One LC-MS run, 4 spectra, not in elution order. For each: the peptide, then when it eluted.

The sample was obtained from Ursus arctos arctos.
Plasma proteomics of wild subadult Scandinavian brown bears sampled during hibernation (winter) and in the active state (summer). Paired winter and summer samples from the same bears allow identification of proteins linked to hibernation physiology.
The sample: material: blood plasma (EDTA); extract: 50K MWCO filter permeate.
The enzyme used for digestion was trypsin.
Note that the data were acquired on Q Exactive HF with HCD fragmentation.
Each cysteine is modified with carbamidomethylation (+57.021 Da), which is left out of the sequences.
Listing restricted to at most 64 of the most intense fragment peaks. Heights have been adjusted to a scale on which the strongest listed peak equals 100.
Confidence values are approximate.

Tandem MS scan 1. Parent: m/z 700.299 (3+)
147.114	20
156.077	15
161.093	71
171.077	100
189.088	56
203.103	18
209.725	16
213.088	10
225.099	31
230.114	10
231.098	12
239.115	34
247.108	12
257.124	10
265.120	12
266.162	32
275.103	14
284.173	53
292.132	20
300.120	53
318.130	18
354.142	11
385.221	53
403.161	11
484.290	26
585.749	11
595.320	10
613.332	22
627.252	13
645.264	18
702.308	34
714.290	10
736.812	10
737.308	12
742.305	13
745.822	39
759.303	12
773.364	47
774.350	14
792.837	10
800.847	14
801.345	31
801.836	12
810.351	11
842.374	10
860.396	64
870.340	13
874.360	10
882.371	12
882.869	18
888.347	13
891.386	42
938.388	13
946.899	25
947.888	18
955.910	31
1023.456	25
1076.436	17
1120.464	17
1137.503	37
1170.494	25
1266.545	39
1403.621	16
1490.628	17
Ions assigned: y(1) (147.114) | a(2) (161.093) | b(2)-H2O (171.077) | b(2) (189.088) | internal-TE-CO (203.103) | internal-TE-H2O (213.088) | internal-SH (225.099) | internal-TE (231.098) | internal-TH (239.115) | y(2)-H2O (266.162) | y(2) (284.173) | internal-YQ (292.132) | b(3)-H2O (300.120) | b(3) (318.130) | internal-SHE (354.142) | y(3) (385.221) | y(4) (484.290) | y(5)-H2O (595.320) | y(5) (613.332) | y(11)(2+) (702.308) | y(12)-H2O(2+) (736.812) | y(12)-NH3(2+) (737.308) | y(12)(2+) (745.822) | y(6) (773.364) | y(13)-H2O(2+) (800.847) | y(13)-NH3(2+) (801.345) | y(7) (860.396) | y(14)-H2O(2+) (882.371) | y(14)-NH3(2+) (882.869) | y(14)(2+) (891.386) | y(15)-H2O(2+) (946.899) | y(15)(2+) (955.910) | y(8) (1023.456) | b(9) (1076.436) | y(9) (1137.503) | y(10) (1266.545) | y(12) (1490.628)
First choice: STEYQSHENYSCEVTHK - 0.99
tR = 18.9 min

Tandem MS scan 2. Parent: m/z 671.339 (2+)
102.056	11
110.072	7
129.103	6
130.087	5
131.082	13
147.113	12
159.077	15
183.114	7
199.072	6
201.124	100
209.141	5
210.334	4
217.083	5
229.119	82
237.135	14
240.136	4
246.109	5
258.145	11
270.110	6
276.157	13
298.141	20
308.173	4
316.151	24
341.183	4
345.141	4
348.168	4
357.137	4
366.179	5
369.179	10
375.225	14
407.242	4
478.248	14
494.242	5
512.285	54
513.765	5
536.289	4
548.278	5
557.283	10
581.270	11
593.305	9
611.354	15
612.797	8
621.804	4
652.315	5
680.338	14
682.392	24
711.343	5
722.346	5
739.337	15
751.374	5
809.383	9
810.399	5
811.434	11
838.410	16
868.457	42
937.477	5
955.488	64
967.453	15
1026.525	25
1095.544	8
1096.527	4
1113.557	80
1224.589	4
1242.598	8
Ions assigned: imm. E (102.056) | imm. H (110.072) | y(1)-H2O (129.103) | y(1)-NH3 (130.087) | internal-SA-CO (131.082) | y(1) (147.113) | internal-SA (159.077) | internal-ES-H2O (199.072) | a(2) (201.124) | internal-VH-CO (209.141) | internal-ES (217.083) | b(2) (229.119) | internal-VH (237.135) | internal-SAS (246.109) | y(2)-H2O (258.145) | y(2) (276.157) | b(3)-H2O (298.141) | internal-AVH (308.173) | b(3) (316.151) | internal-ASGE (345.141) | internal-HVE-H2O (348.168) | internal-HVE (366.179) | b(4)-H2O (369.179) | y(3) (375.225) | internal-AVHV (407.242) | y(9)(2+) (478.248) | y(4) (512.285) | y(10)(2+) (513.765) | y(11)-H2O(2+) (548.278) | y(11)(2+) (557.283) | y(5) (611.354) | y(12)-H2O(2+) (612.797) | y(12)(2+) (621.804) | y(6) (682.392) | y(7) (811.434) | y(8) (868.457) | y(9)-H2O (937.477) | y(9) (955.488) | b(10) (967.453) | y(10) (1026.525) | y(11)-H2O (1095.544) | y(11)-NH3 (1096.527) | y(11) (1113.557) | y(12)-H2O (1224.589) | y(12) (1242.598)
First choice: VESASGEAVHVEK - 0.99
tR = 18.6 min

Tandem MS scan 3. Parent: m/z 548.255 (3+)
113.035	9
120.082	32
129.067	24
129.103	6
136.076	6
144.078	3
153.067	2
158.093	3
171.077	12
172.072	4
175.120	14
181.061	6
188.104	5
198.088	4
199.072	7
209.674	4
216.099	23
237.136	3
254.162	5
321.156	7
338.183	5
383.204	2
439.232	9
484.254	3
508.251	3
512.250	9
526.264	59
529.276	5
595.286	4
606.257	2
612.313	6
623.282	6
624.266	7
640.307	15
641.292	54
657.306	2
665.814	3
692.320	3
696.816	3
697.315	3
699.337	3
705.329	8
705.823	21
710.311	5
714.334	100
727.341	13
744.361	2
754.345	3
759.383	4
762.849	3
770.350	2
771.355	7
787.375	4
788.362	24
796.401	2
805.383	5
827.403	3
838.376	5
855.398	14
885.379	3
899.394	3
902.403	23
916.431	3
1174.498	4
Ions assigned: imm. F (120.082) | imm. Y (136.076) | y(1)-NH3 (158.093) | y(1) (175.120) | a(2) (188.104) | b(2)-H2O (198.088) | b(2)-NH3 (199.072) | b(2) (216.099) | internal-PR (254.162) | y(2)-NH3 (321.156) | y(2) (338.183) | internal-PRE (383.204) | y(3) (439.232) | y(4)-H2O (508.251) | internal-PREE (512.250) | y(4) (526.264) | y(5)-H2O (623.282) | y(5)-NH3 (624.266) | internal-PREEQ (640.307) | y(5) (641.292) | y(10)(2+) (665.814) | y(11)-H2O(2+) (705.329) | y(11)-NH3(2+) (705.823) | b(6)-NH3 (710.311) | y(11)(2+) (714.334) | b(6) (727.341) | y(12)-NH3(2+) (762.849) | y(6)-H2O (770.350) | y(12)(2+) (771.355) | internal-PREEQF (787.375) | y(6) (788.362) | a(7) (827.403) | b(7)-NH3 (838.376) | b(7) (855.398) | y(7)-NH3 (899.394) | y(9) (1174.498)
First choice: TNPREEQFN(deam)STYR - 0.98
tR = 19.9 min

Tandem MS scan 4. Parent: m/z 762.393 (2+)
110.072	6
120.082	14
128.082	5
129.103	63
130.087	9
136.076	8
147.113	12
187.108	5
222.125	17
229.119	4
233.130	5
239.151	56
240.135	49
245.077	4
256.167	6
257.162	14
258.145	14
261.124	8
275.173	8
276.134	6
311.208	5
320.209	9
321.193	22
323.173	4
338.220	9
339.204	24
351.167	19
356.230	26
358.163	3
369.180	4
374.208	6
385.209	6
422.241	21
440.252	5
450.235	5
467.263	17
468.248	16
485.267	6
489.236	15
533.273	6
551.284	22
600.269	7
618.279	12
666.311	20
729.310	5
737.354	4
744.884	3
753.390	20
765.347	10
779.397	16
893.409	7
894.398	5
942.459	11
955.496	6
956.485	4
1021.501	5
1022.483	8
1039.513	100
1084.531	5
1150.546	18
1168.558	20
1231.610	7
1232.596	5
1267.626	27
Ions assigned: imm. F (120.082) | y(1)-H2O (129.103) | y(1)-NH3 (130.087) | imm. Y (136.076) | y(1) (147.113) | internal-VQ(deam) (229.119) | internal-PY-CO (233.130) | b(2)-H2O (239.151) | b(2)-NH3 (240.135) | internal-DE (245.077) | b(2) (257.162) | y(2)-NH3 (258.145) | internal-PY (261.124) | y(2) (275.173) | internal-FQ (276.134) | b(3)-H2O (338.220) | b(3)-NH3 (339.204) | b(3) (356.230) | internal-LDE (358.163) | internal-PYL (374.208) | y(3) (422.241) | b(4)-H2O (467.263) | b(4)-NH3 (468.248) | internal-VQ(deam)PY (489.236) | y(4)-H2O (533.273) | y(4) (551.284) | internal-PYLDE (618.279) | y(5) (666.311) | precursor-H2O(2+) (753.390) | internal-PYLDEF (765.347) | y(6) (779.397) | y(7) (942.459) | b(8)-H2O (955.496) | y(8)-H2O (1021.501) | y(8)-NH3 (1022.483) | y(8) (1039.513) | b(9)-H2O (1084.531) | y(9)-H2O (1150.546) | y(9) (1168.558) | b(10)-H2O (1231.610) | b(10)-NH3 (1232.596) | y(10) (1267.626)
First choice: QKVQ(deam)PYLDEFQK - 0.99
tR = 26.3 min